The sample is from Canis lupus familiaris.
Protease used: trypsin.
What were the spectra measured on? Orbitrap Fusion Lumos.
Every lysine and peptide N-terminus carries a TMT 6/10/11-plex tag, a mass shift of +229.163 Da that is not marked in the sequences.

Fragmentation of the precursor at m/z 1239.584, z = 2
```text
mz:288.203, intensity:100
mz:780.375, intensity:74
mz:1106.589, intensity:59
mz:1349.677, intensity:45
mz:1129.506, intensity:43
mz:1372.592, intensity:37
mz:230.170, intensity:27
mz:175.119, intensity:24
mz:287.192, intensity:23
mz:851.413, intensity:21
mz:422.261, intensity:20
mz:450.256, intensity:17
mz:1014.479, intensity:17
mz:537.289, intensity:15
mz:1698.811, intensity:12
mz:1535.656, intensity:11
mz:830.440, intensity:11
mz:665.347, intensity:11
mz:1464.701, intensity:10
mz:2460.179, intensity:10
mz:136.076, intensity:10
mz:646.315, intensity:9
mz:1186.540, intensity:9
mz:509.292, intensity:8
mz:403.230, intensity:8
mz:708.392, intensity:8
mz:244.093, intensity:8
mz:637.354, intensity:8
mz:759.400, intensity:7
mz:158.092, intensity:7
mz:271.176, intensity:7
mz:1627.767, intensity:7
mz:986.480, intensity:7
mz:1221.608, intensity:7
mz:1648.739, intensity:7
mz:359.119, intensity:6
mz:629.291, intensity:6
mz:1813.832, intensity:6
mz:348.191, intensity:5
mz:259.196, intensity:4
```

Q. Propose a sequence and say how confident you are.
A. GYSQDAYDGADYIALNEDLR (firm)

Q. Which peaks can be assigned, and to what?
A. 136.076 = Y immonium | 158.092 = y1-NH3 | 175.119 = y1 | 230.170 = tag ion | 244.093 = internal-QD | 259.196 = a1 | 271.176 = y2-NH3 | 287.192 = b1 | 288.203 = y2 | 348.191 = internal-YIA | 359.119 = internal-NED | 403.230 = y3 | 422.261 = a2 | 450.256 = b2 | 509.292 = a3 | 537.289 = b3 | 629.291 = y5-NH3 | 637.354 = a4 | 646.315 = y5 | 665.347 = b4 | 759.400 = y6 | 780.375 = b5 | 830.440 = y7 | 851.413 = b6 | 986.480 = a7 | 1014.479 = b7 | 1106.589 = y9 | 1129.506 = b8 | 1221.608 = y10 | 1349.677 = y12 | 1372.592 = b11 | 1464.701 = y13 | 1535.656 = b12 | 1627.767 = y14 | 1648.739 = b13 | 1698.811 = y15 | 1813.832 = y16

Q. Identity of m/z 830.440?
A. The peak at m/z 830.440 is y7: the last 7 residues (ALNEDLR), charge 1+.

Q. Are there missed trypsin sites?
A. None were missed.

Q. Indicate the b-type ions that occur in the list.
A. b1, b2, b3, b4, b5, b6, b7, b8, b11, b12 and b13.